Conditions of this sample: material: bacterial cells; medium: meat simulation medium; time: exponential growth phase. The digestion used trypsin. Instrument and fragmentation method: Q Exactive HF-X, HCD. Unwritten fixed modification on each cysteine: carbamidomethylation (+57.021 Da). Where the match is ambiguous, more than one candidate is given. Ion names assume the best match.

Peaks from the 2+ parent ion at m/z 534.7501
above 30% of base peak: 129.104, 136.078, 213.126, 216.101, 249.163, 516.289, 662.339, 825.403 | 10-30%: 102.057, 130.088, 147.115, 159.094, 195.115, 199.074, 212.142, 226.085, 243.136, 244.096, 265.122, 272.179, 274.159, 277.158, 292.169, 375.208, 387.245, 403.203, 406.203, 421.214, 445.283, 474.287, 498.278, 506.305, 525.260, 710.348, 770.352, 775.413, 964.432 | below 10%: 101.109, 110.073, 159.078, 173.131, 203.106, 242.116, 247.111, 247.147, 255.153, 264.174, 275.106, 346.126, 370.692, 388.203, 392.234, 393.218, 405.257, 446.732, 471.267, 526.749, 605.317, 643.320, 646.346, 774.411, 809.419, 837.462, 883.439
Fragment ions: y1 +K 147.115, y4 +GQI 445.283, y5 +C 605.317, y6 +G 662.339, y7 +Y 825.403, b2 +NE 244.096, y1-H2O 129.104, y1-NH3 130.088, b2-H2O 226.085, a2 216.101, int CGQ 346.126, imm. K 101.109, imm. E 102.057, imm. Y 136.078
Candidate sequences:
1) NEYGCGQIK [very strong]
Modified residues: only the fixed ones
Calculated monoisotopic mass: 1067.4706 Da
Mass error: +14.1 ppm
Cleavages seen: 5 of 8
Organism: Carnobacterium maltaromaticum
Neutral mass: 1067.486 Da
Residues the ladder does not order: N1-E2, G6-I8